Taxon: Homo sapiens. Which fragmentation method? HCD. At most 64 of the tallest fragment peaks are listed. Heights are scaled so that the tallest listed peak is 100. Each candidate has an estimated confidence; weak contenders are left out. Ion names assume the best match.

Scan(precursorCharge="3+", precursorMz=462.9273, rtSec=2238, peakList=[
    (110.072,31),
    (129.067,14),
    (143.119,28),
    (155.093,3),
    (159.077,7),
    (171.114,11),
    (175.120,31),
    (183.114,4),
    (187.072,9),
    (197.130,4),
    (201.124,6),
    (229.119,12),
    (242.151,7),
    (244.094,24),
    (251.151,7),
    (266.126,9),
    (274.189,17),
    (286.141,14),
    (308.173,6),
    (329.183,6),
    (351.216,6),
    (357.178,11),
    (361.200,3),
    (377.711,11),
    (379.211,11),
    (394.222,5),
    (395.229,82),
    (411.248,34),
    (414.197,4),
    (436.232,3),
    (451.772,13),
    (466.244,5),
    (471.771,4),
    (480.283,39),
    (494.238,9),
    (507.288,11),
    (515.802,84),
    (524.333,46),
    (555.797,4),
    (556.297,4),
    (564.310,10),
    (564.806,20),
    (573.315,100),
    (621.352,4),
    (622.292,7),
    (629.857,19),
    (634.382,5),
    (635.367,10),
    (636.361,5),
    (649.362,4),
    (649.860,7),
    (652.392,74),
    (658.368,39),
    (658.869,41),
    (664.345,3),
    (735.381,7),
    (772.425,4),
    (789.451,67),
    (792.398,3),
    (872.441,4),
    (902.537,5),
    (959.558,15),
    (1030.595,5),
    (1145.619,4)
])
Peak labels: 175.120 -> y1 +R | 274.189 -> y2 +V | 411.248 -> y3 +H | 524.333 -> y4 +L | 652.392 -> y5 +Q | 789.451 -> y6 +H | 395.229 -> y6^2+ | 902.537 -> y7 +L | 451.772 -> y7^2+ | 959.558 -> y8 +G | 480.283 -> y8^2+ | 1030.595 -> y9 +A | 515.802 -> y9^2+ | 1145.619 -> y10 +D | 573.315 -> y10^2+ | 629.857 -> y11^2+ +L | 658.368 -> y12^2+ +G | 129.067 -> b2 +AG | 242.151 -> b3 +L | 357.178 -> b4 +D | 735.381 -> b8 | 394.222 -> y3-NH3 | 635.367 -> y5-NH3 | 772.425 -> y6-NH3 | 471.771 -> y8-NH3^2+ | 507.288 -> y9-NH3^2+ | 564.310 -> y10-H2O^2+ | 564.806 -> y10-NH3^2+ | 649.362 -> y12-H2O^2+ | 649.860 -> y12-NH3^2+ | 329.183 -> a4 | 143.119 -> GL-CO internal | 159.077 -> DA-CO internal | 171.114 -> GL internal | 187.072 -> DA internal | 201.124 -> LD-CO internal | 229.119 -> LD internal | 244.094 -> DAG internal | 251.151 -> LH internal | 266.126 -> HQ internal | 286.141 -> GLD internal | 308.173 -> GLH internal | 379.211 -> LHQ internal | 436.232 -> GLHQ internal | 110.072 -> imm H | 658.869 -> y12^2+ iso1
Candidates:
1. AGLDAGLHQLHVR (0.99)
Modified residues: none | Elemental formula: C60H99N21O17 | Monoisotopic mass: 1385.7528 Da | Backbone bonds with an ion: 12 of 12 | From protein: C-type lectin domain family 11 member A (CLEC11A, Q9Y240) | Protein positions: 116-128 | Taxon: Homo sapiens | Neutral mass: 1385.760 Da | Order not shown by the fragments: none